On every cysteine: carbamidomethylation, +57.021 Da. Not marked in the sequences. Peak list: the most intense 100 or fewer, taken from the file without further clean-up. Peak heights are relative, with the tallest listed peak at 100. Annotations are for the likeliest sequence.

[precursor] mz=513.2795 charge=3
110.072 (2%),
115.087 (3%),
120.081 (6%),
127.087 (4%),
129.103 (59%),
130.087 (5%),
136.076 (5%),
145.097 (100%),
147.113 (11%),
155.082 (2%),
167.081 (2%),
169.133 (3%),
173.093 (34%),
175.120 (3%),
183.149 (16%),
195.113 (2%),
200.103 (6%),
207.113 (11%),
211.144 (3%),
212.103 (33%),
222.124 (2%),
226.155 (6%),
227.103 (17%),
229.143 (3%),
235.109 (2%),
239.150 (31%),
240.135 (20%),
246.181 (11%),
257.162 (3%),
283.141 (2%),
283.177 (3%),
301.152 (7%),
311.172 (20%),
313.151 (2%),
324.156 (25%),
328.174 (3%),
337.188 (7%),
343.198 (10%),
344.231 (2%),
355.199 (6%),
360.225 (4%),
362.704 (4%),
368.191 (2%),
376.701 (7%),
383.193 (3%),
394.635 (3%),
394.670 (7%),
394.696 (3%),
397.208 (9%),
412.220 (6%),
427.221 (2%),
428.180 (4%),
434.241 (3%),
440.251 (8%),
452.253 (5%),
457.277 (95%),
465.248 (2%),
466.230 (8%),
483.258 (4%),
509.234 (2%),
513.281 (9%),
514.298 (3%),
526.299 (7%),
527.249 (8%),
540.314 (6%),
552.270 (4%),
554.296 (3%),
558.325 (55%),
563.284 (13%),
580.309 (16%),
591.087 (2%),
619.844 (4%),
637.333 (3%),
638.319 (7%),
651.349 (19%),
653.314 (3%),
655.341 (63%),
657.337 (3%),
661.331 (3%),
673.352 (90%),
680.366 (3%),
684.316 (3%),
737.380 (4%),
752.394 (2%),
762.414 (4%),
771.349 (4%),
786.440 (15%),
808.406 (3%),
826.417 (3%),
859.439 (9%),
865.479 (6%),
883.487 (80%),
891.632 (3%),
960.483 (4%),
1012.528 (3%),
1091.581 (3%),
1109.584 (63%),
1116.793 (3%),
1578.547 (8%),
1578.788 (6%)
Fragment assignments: 147.113 y1 +K; 246.181 y2 +V; 360.225 y3 +N; 457.277 y4 +P; 229.143 y4^2+; 558.325 y5 +T; 673.352 y6 +D; 786.440 y7 +I; 883.487 y8 +P; 1012.528 y9 +E; 1109.584 y10 +P; 173.093 b2 +TA; 301.152 b3 +Q; 526.299 b5 +KP; 655.341 b6 +E; 328.174 b6^2+; 752.394 b7 +P; 376.701 b7^2+; 865.479 b8 +I; 129.103 y1-H2O; 130.087 y1-NH3; 343.198 y3-NH3; 440.251 y4-NH3; 540.314 y5-H2O; 1091.581 y10-H2O; 155.082 b2-H2O; 283.141 b3-H2O; 412.220 b4-NH3; 637.333 b6-H2O; 638.319 b6-NH3; 368.191 b7-NH3^2+; 145.097 a2; 513.281 prec^3+; 183.149 PI-CO internal; 200.103 AQ internal; 211.144 PI internal; 212.103 PN internal; 226.155 KP internal; 227.103 PE internal; 257.162 QK internal; 311.172 PNV internal; 313.151 TPN internal; 324.156 PEP internal; 337.188 KPE-H2O internal; 355.199 KPE internal; 427.221 PIDT internal; 428.180 DTPN internal; 452.253 KPEP internal; 483.258 QKPE internal; 552.270 PEPID internal; 653.314 PEPIDT internal
Best candidate: TAQKPEPIDTPNVK (prob. 99%)
Mods: none
Formula: C67H112N18O23
Precursor error: +1.2 ppm
Backbone bonds with an ion: 12 of 13
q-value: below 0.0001
Measured neutral mass: 1536.817 Da
Order not fixed by the main ion series: T1-A2

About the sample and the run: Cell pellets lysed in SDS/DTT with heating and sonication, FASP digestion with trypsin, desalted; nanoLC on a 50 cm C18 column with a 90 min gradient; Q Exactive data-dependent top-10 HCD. Experimental condition: organism: Treponema phagedenis; material: cell pellet. The enzyme used for digestion was trypsin. Run on Q Exactive.